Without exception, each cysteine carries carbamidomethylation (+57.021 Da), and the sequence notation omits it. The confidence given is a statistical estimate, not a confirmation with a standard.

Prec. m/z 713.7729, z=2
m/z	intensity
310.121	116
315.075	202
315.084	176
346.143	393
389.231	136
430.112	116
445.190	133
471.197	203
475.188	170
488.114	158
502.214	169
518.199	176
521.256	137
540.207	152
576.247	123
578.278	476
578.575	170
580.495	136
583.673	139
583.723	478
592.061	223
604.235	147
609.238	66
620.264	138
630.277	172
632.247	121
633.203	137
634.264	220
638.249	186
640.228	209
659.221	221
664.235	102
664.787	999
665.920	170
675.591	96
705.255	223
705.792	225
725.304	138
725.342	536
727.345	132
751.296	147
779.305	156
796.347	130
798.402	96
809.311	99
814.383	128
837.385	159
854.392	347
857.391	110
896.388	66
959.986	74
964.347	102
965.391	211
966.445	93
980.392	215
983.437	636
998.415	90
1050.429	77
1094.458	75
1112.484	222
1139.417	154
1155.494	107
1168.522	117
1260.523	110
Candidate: S(ph)FEEEFGTASDK, 0.99
Mods: phosphorylation on S1; Elemental formula: C58H84N13O27P; Error: -1.7 ppm
Fragment assignments:
  315.08 b2
  346.14 b3-H3PO4
  475.19 b4-H3PO4
  521.26 y5
  578.28 y6
  604.24 b5-H3PO4
  630.28 y11²⁺
  664.79 p-H3PO4²⁺
  705.26 p-NH3²⁺
  725.34 y7
  751.30 b6-H3PO4
  854.39 y8
  980.39 b9-H3PO4
  983.44 y9
  1094.46 y10-H2O
  1112.48 y10

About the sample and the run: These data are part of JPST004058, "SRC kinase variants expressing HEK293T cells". The sample analysed here came from Homo sapiens. The proteins were cleaved with trypsin.